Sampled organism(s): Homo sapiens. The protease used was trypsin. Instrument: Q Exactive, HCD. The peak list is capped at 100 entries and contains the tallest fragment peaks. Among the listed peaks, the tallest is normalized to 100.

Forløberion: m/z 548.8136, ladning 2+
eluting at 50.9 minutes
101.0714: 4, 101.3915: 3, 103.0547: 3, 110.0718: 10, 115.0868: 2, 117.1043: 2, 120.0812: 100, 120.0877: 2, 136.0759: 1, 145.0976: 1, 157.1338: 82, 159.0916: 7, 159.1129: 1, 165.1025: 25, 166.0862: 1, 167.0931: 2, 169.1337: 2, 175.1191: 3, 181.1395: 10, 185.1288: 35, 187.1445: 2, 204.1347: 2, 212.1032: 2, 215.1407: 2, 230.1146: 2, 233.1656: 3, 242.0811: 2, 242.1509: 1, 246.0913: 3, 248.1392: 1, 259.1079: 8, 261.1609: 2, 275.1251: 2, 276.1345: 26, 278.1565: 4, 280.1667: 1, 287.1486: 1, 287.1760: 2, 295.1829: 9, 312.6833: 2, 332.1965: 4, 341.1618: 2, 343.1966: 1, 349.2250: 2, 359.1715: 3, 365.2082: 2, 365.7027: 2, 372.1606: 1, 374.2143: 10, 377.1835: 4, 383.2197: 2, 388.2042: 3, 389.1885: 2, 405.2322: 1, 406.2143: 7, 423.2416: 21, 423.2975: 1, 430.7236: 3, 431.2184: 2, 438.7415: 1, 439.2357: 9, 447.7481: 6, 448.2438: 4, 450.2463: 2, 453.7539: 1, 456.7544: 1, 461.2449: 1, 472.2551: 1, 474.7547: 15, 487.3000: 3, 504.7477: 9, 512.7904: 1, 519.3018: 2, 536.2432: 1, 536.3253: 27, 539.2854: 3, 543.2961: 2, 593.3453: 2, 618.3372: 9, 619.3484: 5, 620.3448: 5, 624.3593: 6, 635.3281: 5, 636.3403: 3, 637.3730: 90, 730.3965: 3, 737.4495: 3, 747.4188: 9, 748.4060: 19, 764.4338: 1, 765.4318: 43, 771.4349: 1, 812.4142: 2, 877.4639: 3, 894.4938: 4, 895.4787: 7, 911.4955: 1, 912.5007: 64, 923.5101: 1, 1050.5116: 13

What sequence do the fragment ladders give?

The precursor ion (m/z 548.8136, charge 2+) has a neutral mass of 1095.613 Da.

y series, C-terminal residue first, counted from water plus a proton (19.018):
y1 181.1395: +162.1217 = R(+6.02)
y2 295.1829: +114.0434 = N
y3 423.2416: +128.0587 = Q
y4 536.3253: +113.0837 = L/I
y5 637.3730: +101.0477 = T
y6 765.4318: +128.0588 = Q
y7 912.5007: +147.0689 = F
End of the y ladder to MH+: 184.12 = possibly A + L/I (order not shown)

b-ion series, N-terminus onward, starting at 1.007 (a proton):
b2 185.1288: +184.1215 = possibly A + L/I (order not shown)
b3 332.1965: +147.0677 = F

Putting the steps together: {184.1215}FQTLQNR[Label:13C(6)]. This is not a full sequence. Mass does not tell L from I, so L stands for either.

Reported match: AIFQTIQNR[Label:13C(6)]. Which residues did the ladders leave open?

184.1215 Da is AI, whose residues add up to 184.121.
The peptide's calculated mass is 1095.613 Da.

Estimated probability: 99%
Assignments: 101.07 = imm. Q; 120.08 = imm. F; 157.13 = a2; 181.14 = y1; 185.13 = b2; 187.14 = internal TI-CO; 212.10 = internal QT-H2O; 215.14 = internal TI; 230.11 = internal QT; 233.17 = internal IF-CO; 242.15 = internal IQ; 248.14 = internal FQ-CO; 261.16 = internal IF; 276.13 = internal FQ; 278.16 = y2-NH3; 295.18 = y2; 332.20 = b3; 343.20 = internal QTI; 359.17 = internal FQT-H2O; 374.21 = y6-H2O(2+); 377.18 = internal FQT; 383.22 = y6(2+); 405.23 = y3-H2O; 406.21 = y3-NH3; 423.24 = y3; 447.75 = y7-H2O(2+); 448.24 = y7-NH3(2+); 456.75 = y7(2+); 519.30 = y4-NH3; 536.33 = y4; 543.30 = b5-H2O; 620.34 = y5-NH3; 637.37 = y5; 747.42 = y6-H2O; 748.41 = y6-NH3; 765.43 = y6; 894.49 = y7-H2O; 895.48 = y7-NH3; 912.50 = y7